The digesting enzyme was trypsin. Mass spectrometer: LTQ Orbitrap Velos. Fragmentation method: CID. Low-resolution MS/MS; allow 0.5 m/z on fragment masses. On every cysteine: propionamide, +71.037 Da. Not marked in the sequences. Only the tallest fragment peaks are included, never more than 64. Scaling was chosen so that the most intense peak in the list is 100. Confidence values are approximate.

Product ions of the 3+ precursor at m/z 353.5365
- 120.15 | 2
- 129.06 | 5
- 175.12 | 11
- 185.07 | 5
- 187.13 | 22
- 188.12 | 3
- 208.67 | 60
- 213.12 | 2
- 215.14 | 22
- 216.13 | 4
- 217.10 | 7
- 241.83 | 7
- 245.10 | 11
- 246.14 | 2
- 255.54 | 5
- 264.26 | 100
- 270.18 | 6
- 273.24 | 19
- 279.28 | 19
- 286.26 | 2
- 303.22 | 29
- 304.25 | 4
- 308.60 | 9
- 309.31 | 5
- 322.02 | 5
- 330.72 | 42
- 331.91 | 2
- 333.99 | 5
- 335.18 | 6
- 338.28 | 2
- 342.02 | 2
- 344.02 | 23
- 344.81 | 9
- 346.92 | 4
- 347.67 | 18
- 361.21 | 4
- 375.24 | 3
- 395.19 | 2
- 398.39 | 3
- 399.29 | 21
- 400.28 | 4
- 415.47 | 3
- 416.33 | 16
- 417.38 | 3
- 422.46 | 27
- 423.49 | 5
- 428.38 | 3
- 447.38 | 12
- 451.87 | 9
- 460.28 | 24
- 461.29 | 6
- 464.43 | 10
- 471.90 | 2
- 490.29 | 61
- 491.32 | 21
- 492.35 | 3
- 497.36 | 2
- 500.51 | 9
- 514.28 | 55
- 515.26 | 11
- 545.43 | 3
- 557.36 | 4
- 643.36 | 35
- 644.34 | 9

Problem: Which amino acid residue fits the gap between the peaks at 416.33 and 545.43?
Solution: The difference is 129.10, which corresponds to glutamate (E), residue mass 129.04.

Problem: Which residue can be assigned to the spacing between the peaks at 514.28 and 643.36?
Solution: With a residue mass of 129.04, glutamate (E) matches the gap of 129.08.

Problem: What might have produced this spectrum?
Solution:
* RLEDELKR (secure, 99%)

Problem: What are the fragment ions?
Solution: 175.12 -> y1, 208.67 -> y3^2, 264.26 -> y6^3 or y4-18^2, 270.18 -> b2, 273.24 -> y4^2, 303.22 -> y2, 330.72 -> y5^2, 347.67 -> precursor-18^3, 395.19 -> y6^2, 399.29 -> b3, 400.28 -> b3 M+1, 416.33 -> y3, 417.38 -> y3 M+1, 451.87 -> y7^2, 514.28 -> b4, 515.26 -> b4 M+1, 545.43 -> y4, 643.36 -> b5, 644.34 -> b5 M+1

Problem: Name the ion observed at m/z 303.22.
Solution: What appears at m/z 303.22 is y2, namely the last 2 residues (KR), charge 1+.

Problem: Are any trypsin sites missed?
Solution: No cut occurred after R1 and K7, so the count is 2.

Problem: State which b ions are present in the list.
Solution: b2, b3, b4 and b5.

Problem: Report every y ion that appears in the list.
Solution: y1, y2, y3, y4, y5, y6 and y7.